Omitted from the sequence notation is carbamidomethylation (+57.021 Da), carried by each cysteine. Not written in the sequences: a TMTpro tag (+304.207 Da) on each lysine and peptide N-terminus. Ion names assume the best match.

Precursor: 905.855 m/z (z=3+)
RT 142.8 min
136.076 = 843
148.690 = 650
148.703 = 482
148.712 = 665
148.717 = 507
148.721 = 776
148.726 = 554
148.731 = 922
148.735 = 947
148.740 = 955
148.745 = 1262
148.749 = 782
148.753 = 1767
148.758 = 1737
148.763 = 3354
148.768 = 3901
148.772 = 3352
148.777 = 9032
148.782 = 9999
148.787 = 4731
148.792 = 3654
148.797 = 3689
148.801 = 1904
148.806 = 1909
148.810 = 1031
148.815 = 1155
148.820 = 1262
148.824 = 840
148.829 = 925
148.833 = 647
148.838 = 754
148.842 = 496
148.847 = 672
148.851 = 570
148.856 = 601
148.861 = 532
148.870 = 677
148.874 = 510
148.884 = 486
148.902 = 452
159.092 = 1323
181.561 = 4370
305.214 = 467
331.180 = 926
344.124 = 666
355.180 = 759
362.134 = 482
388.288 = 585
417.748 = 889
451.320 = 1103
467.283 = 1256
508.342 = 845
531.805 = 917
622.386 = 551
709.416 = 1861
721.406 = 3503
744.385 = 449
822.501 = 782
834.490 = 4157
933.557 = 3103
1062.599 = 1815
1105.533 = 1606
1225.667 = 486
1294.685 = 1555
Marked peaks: 451.320: y1 +K | 508.342: y2 +G | 622.386: y3 +N | 709.416: y4 +S | 822.501: y5 +L | 721.406: b4 | 834.490: b5 +L | 933.557: b6 +V | 1062.599: b7 +E | 1225.667: b8 +Y | 1294.685: b9-H2O | 136.076: immonium Y | 305.214: intact tag
Candidate: TVTDLVEYSIVIQQLSNGK
Conf.: 99%
Could also be: n/a
Calculated mass: 2714.5351 Da
Matched intensity: 20%
Cleavages seen: 10 of 18
Taxon: Homo sapiens
Residues whose order the peaks leave open: T1-D4, S9-Q14

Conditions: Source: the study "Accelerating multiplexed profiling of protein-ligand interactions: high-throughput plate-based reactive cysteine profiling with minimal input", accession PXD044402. Organism: Homo sapiens. Sample conditions: strain: HEK293T; material: cell lysate; extract: DBIA-labelled cysteine peptides, streptavidin enrichment. The sample was digested using trypsin. Data were collected with HCD fragmentation on Orbitrap Eclipse.